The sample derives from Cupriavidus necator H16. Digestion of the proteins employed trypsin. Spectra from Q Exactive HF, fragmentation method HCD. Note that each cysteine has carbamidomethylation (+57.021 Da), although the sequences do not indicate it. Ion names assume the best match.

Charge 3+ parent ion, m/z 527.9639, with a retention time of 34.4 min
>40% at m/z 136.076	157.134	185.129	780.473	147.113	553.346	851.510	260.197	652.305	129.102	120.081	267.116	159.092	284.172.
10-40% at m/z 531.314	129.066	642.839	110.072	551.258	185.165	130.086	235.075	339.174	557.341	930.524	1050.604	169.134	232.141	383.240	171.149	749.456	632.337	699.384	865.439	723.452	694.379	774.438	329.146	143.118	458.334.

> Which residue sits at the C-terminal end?
K = lysine.

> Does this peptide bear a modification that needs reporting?
Yes. Mods: oxidation on M5.

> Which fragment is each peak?
m/z 110.07: immonium H
m/z 129.07: int. AG
m/z 129.10: y1-18
m/z 130.09: y1-17
m/z 147.11: y1
m/z 157.13: a2
m/z 185.13: b2
m/z 235.08: int. SM[Oxidation]
m/z 284.17: y2
m/z 383.24: y3
m/z 553.35: y5
m/z 642.84: y13^2
m/z 699.38: y14^2
m/z 723.45: y7
m/z 780.47: y8
m/z 851.51: y9
m/z 1050.60: y11

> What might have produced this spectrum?
LAISM[Oxidation]AQAGGIGIVHK (99%)

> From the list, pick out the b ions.
b2.

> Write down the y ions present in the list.
y1, y2, y3, y5, y7, y8, y9, y11, y13 and y14.

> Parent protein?
Inosine-5'-monophosphate dehydrogenase (guaB, Q0KA41), residues 56 to 71.

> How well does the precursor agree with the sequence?
Theoretical m/z 527.9642; mass error -0.6 ppm.